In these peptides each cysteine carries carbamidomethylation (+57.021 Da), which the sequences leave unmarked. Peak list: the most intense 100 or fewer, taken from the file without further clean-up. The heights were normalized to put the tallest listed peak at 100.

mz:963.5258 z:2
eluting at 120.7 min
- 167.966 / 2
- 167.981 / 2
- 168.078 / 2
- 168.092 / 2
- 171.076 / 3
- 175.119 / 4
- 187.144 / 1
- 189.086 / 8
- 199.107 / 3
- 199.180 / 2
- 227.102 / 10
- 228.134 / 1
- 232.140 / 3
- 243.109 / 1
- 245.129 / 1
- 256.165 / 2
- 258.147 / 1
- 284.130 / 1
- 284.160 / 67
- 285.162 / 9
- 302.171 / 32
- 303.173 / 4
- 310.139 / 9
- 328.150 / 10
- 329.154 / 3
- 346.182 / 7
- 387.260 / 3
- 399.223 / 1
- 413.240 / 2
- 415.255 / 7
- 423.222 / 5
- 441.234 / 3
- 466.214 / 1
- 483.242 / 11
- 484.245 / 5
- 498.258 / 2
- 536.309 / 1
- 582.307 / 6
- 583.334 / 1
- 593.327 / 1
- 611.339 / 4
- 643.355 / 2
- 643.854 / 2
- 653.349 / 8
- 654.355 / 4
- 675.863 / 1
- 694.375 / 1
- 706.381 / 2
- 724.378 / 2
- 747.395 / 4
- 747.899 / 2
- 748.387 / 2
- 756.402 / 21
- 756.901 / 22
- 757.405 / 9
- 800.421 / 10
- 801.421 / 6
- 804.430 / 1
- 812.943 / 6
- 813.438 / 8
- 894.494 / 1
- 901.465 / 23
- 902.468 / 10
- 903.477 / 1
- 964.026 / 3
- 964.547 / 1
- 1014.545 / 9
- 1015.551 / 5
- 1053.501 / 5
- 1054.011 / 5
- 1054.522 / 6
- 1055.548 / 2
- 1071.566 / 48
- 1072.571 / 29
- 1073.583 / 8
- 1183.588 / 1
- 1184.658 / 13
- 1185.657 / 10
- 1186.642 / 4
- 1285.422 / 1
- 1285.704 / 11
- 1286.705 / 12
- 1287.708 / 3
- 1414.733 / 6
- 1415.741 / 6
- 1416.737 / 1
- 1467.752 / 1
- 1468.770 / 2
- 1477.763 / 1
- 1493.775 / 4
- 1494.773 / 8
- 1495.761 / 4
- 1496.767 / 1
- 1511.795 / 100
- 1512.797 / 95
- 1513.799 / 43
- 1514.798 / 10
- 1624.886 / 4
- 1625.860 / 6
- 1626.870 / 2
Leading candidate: STILPETIGLTFAVHNGR - 99%
Mods: none; Precursor mass error: -0.0 ppm; Backbone bonds with an ion: 16 of 17; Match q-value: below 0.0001; Source protein: Small ribosomal subunit protein uS19 (rpsS, Q6MJ18); Protein positions: 38-55; Species: Bdellovibrio bacteriovorus
Explained peaks:
b2-H2O	171.08
y1	175.12
b2	189.09
internal PE-CO	199.11
internal PE	227.10
y2	232.14
b3-H2O	284.16
b3-H2O iso1	285.16
b3	302.17
b3 iso1	303.17
internal PET-H2O	310.14
internal PET	328.15
internal PET iso1	329.15
y3	346.18
a4	387.26
b4	415.26
internal LPET	441.23
y4-NH3	466.21
y4	483.24
y4 iso1	484.25
internal PETIG	498.26
y5	582.31
internal PETIGL	611.34
y12^2	643.36
y12^2 iso1	643.85
y6	653.35
y6 iso1	654.36
b7-H2O	724.38
y14-H2O^2	747.40
y14-H2O^2 iso1	747.90
y14^2	756.40
y14^2 iso1	756.90
y14^2 iso2	757.41
y7	800.42
y7 iso1	801.42
y15-NH3^2	804.43
y15^2	812.94
y15^2 iso1	813.44
b9-H2O	894.49
y8	901.47
y8 iso1	902.47
y8 iso2	903.48
y9	1014.55
y9 iso1	1015.55
y10	1071.57
y10 iso1	1072.57
y10 iso2	1073.58
y11	1184.66
y11 iso1	1185.66
y12	1285.70
y12 iso1	1286.71
y12 iso2	1287.71
y13	1414.73
y13 iso1	1415.74
y13 iso2	1416.74
y14-H2O	1493.78
y14-NH3	1494.77
y14	1511.80
y14 iso1	1512.80
y14 iso2	1513.80
y14 iso3	1514.80
y15	1624.89

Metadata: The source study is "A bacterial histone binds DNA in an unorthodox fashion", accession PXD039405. Conditions of this sample: organism: Bdellovibrio bacteriovorus; material: cells; extract: whole cell extract; method: Q Exactive, HCD, 120 min gradient. Proteins were proteolysed with trypsin. Peptides were fragmented with HCD.